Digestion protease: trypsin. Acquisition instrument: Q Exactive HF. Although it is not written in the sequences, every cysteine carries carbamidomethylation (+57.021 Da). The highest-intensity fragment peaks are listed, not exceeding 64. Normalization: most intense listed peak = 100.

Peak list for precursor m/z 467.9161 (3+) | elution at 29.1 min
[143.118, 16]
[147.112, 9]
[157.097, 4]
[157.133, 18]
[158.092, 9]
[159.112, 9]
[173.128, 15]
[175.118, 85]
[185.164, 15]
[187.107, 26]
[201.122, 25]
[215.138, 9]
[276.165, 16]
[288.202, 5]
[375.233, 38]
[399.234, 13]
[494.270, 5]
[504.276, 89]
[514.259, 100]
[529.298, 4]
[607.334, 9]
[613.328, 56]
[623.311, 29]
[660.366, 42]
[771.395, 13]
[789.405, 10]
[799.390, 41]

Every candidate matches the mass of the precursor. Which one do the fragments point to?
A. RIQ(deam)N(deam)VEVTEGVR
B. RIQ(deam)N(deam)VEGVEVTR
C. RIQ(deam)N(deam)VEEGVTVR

Answer: B
Looking at matched b and y ions, we get 7 for A, 11 for B and 8 for C.

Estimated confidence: secure
Identified fragments: 175.118 = y1, 276.165 = y2, 375.233 = y3, 504.276 = y4, 660.366 = y6, 789.405 = y7, 623.311 = y11++, 399.234 = b3, 514.259 = b4, 613.328 = b5, 799.390 = b7, 158.092 = y1-NH3, 771.395 = y7-H2O, 157.097 = GV internal, 173.128 = VT-CO internal, 201.122 = VT internal